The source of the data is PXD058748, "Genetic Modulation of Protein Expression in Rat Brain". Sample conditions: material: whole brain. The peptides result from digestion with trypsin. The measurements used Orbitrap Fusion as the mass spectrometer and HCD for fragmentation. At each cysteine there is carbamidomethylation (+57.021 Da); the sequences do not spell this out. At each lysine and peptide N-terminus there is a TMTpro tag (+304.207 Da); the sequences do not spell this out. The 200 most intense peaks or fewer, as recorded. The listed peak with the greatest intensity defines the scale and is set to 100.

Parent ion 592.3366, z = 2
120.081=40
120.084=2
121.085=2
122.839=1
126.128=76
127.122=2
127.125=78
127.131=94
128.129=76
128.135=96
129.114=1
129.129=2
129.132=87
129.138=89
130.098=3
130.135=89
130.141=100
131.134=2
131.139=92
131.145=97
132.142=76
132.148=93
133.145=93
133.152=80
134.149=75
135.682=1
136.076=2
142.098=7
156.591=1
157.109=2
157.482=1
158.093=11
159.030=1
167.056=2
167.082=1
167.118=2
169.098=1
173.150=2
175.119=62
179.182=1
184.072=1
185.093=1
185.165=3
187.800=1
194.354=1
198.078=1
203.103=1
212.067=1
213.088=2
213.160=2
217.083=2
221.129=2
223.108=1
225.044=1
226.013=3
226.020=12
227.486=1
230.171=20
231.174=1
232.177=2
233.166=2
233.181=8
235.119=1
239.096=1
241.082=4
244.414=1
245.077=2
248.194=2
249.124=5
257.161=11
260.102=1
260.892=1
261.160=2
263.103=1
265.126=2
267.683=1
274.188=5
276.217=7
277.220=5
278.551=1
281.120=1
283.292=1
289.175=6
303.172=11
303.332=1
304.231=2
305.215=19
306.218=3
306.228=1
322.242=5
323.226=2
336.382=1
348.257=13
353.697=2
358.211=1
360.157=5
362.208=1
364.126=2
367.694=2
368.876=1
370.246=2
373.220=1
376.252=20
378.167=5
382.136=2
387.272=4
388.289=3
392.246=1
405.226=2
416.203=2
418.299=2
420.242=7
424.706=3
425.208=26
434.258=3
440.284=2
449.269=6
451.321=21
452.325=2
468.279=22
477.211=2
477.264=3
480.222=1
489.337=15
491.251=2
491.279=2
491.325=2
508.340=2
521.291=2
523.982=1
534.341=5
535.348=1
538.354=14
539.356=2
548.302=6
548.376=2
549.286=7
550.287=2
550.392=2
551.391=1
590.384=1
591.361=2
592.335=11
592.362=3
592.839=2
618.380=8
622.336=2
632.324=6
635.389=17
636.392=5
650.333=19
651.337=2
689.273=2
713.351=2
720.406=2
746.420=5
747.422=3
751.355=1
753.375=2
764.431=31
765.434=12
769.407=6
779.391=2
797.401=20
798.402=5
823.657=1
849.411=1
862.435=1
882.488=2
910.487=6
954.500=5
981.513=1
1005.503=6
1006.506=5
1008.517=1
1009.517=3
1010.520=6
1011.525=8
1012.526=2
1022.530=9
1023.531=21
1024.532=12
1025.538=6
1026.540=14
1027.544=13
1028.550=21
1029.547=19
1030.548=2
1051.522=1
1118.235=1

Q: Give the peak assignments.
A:
m/z 130.141: tag reporter
m/z 131.145: tag reporter
m/z 128.135: tag reporter
m/z 127.131: tag reporter
m/z 132.148: tag reporter
m/z 133.145: tag reporter
m/z 131.139: tag reporter
m/z 129.138: tag reporter
m/z 130.135: tag reporter
m/z 129.132: tag reporter
m/z 133.152: tag reporter
m/z 127.125: tag reporter
m/z 132.142: tag reporter
m/z 128.129: tag reporter
m/z 126.128: tag reporter
m/z 134.149: tag reporter
m/z 175.119: y1
m/z 120.081: imm. F
m/z 764.431: y6
m/z 797.401: b4
m/z 650.333: b3
m/z 305.215: intact tag
m/z 635.389: y5
m/z 765.434: y6 iso1
m/z 158.093: y1-NH3
m/z 257.161: y2-NH3
m/z 592.335: prec++
m/z 420.242: b1
m/z 549.286: b2
m/z 769.407: a4
m/z 632.324: b3-H2O
m/z 910.487: b5
m/z 746.420: y6-H2O
m/z 360.157: internal ETF-H2O
m/z 274.188: y2
m/z 798.402: b4 iso1
m/z 378.167: internal ETF
m/z 636.392: y5 iso1
m/z 534.341: y4
m/z 387.272: y3
m/z 747.422: y6-H2O iso1
m/z 306.218: intact tag iso1
m/z 370.246: y3-NH3
m/z 521.291: a2
m/z 129.129: tag reporter
m/z 779.391: b4-H2O
m/z 622.336: a3
m/z 651.337: b3 iso1
m/z 121.085: imm. F iso1
m/z 491.251: internal ETFL
m/z 157.109: y1-H2O
m/z 550.287: b2 iso1
m/z 131.134: tag reporter
m/z 592.839: prec++ iso1
m/z 882.488: a5
m/z 127.122: tag reporter
m/z 392.246: a1
m/z 129.114: imm. R
m/z 535.348: y4 iso1
m/z 362.208: internal TFL

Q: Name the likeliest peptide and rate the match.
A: DETFLVR (99%)

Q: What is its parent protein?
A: A-kinase anchoring protein 9 (Akap9, A0A0G2K548), residues 1510 to 1516; it is shared, with other genes numbering 1.

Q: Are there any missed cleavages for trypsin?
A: None present.